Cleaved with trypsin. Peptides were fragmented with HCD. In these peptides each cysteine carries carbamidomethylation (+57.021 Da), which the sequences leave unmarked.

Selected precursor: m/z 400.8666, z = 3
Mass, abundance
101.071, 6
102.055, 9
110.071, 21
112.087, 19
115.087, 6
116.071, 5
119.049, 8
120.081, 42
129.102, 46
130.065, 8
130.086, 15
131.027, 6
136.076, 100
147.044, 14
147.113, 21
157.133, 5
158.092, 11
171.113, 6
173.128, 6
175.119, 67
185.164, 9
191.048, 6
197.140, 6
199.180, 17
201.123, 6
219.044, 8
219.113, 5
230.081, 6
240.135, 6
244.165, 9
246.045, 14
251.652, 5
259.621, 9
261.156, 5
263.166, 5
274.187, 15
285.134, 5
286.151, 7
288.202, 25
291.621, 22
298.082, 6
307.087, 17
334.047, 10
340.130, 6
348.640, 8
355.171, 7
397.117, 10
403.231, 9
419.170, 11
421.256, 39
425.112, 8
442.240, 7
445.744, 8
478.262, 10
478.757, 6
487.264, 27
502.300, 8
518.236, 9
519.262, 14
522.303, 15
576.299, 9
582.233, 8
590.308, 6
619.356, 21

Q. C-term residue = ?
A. Arginine, written R.

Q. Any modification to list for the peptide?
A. Yes, the peptide is modified: oxidation on M2.

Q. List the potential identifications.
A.
  YM[Oxidation]RDPTFVR [secure]

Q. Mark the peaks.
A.
- Imm-Y, 136.076
- y1, 175.119
- Imm-F, 120.081
- y3, 421.256
- y8-CH4SO^2, 487.264
- b4^2, 291.621
- y5, 619.356
- Imm-R-NH3, 112.087
- y2, 274.187
- y4, 522.303
- y8^2, 519.262
- y1-NH3, 158.092
- internal M[Oxidation]RD, 419.170
- b4-CH4SO, 518.236
- y7^2, 445.744
- b4, 582.233

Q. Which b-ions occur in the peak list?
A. b4.

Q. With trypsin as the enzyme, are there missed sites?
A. Missed after R3; count 1.

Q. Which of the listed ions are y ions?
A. y1, y2, y3, y4, y5, y7 and y8.